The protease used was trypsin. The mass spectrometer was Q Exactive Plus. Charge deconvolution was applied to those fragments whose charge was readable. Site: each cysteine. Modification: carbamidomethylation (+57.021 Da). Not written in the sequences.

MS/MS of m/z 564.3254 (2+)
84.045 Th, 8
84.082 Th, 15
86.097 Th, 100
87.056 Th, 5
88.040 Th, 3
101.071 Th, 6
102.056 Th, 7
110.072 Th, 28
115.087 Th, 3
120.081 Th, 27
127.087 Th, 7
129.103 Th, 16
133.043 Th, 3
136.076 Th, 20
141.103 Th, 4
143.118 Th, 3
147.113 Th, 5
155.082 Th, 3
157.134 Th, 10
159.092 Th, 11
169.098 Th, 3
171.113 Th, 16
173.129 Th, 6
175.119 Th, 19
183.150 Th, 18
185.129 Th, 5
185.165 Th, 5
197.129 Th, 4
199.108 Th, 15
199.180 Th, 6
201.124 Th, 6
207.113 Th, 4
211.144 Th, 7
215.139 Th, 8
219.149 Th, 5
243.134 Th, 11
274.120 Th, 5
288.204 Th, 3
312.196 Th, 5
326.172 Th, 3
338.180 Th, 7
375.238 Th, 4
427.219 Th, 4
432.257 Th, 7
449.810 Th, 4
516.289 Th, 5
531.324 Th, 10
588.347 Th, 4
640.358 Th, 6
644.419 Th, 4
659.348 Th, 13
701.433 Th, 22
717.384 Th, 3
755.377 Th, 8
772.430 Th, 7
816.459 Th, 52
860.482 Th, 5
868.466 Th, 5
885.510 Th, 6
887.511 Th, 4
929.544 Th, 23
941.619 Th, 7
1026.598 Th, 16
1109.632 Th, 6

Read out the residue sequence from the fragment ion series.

The precursor m/z of 564.3254 at charge 2+ translates to a neutral mass of 1126.636 Da.

Reading from the C-terminal end, the y series starts at water plus a proton (19.018):
y1 175.119: +156.101 = R
y3 375.238: +200.119 = possibly L/I + S, or T + V
y4 432.257: +57.019 = G
y5 531.324: +99.067 = V
y7 701.433: +170.109 = possibly A + V, or G + L/I
y8 816.459: +115.026 = a mass that would fit D
y9 929.544: +113.085 = L/I
y10 1026.598: +97.054 = P
Mass difference, last y ion to MH+: 101.05 = T

The b series goes from the N-terminus, and its starting value is a proton (1.007):
b2 199.108: +198.101 = possibly P + T
b3 312.196: +113.088 = L/I
b4 427.219: +115.023 = a mass that would fit D

From these steps alone: TPL[115.023][170.109]VG[200.119]R. I and L are not distinguished.

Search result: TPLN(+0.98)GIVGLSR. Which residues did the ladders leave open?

N(+0.98) accounts for the 115.023 gap (calc. 115.027).
GI accounts for the 170.109 gap (calc. 170.106).
LS accounts for the 200.119 gap (calc. 200.116).
Total: 1126.635 Da calculated, 1126.636 Da from the precursor.

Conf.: 0.99
Peak identities:
175.119,y1
375.238,y3
432.257,y4
531.324,y5
701.433,y7
816.459,y8
929.544,y9
1026.598,y10
199.108,b2
312.196,b3
427.219,b4
171.113,a2
173.129,internal LS-CO
183.150,internal PL-CO
201.124,internal LS
211.144,internal PL
326.172,internal PLN(+0.98)
86.097,imm(L/I)